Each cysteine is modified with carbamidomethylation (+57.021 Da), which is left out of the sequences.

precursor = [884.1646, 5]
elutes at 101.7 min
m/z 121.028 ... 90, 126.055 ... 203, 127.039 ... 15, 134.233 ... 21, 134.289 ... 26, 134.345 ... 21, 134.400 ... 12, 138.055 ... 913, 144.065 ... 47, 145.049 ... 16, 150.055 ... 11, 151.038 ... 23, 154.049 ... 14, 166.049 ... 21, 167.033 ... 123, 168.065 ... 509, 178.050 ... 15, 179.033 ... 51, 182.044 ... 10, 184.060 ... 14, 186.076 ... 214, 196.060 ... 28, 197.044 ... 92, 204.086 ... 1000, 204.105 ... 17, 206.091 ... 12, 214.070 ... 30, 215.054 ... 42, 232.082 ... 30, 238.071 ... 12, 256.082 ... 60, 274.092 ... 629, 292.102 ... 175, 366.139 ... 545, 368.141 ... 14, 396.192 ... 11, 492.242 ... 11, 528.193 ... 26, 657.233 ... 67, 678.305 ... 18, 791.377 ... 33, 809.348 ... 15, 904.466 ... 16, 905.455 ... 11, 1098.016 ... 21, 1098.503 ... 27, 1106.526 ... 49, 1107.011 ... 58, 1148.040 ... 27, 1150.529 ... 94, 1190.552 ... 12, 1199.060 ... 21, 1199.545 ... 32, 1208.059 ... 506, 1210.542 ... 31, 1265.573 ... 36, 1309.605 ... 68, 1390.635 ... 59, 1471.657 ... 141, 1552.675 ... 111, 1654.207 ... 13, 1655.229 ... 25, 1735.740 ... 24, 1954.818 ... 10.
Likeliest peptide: no confident match

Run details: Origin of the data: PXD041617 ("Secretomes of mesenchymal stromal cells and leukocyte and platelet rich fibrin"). Sample organism: Homo sapiens. Conditions of this sample: material: L-PRF conditioned medium; extract: conditioned medium, 3 kDa ultrafiltration. Digest: trypsin. The measurements used LTQ Orbitrap Elite as the mass spectrometer and HCD for fragmentation.